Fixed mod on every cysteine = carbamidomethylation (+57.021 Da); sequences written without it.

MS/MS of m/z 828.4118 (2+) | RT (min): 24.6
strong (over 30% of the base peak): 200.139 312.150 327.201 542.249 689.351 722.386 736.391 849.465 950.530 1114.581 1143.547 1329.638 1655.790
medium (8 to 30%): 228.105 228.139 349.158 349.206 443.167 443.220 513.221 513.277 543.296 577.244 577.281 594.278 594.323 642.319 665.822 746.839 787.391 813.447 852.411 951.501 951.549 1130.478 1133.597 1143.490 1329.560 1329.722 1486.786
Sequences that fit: {"NLVWEYESFANKR": "90%"}
Elemental formula: C76H110N20O22; Precursor mass error: -0.8 ppm; Residues the ladder does not order: N1-V3, Y6-E7, S8-R13
Fragment assignments: y9 (1143.547); y10 (1329.638); a2 (200.139); b3 (327.201); y6 (722.386); b4 (513.277); b5 (642.319)

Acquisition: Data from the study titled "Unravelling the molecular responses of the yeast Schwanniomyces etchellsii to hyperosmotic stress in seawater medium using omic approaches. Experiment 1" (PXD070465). Sample conditions: organism: Schwanniomyces etchellsii; strain: CECT 11406; material: yeast cells. Digestion protease: trypsin. Spectra were acquired on TripleTOF 6600+.